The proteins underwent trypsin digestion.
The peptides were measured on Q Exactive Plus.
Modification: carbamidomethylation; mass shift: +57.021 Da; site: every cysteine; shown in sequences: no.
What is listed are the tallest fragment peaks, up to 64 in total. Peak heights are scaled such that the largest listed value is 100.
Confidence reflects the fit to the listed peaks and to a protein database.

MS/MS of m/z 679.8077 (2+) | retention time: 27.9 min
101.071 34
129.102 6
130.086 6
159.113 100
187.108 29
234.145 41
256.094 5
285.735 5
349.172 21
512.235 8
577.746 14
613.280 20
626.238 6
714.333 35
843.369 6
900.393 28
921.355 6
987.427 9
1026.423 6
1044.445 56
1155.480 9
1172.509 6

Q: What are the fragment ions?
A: 234.145: y(2); 349.172: y(3); 512.235: y(4); 613.280: y(5); 714.333: y(6); 843.369: y(7); 900.393: y(8); 987.427: y(9); 1044.445: y(10); 1172.509: y(11); 187.108: b(2); 129.102: y(1)-H2O; 130.086: y(1)-NH3; 1155.480: y(11)-NH3; 577.746: y(11)-H2O 2+; 159.113: a(2); 101.071: Q immonium

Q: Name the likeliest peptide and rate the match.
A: SVQGSGETTYDSK
Confidence: 0.99

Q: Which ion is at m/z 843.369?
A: The ion observed at m/z 843.369 is y(7). It represents the last 7 residues (ETTYDSK), charge 1+.

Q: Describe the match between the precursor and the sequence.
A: Calculation gives m/z 679.8072, hence an error of +0.8 ppm.

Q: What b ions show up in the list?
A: b2.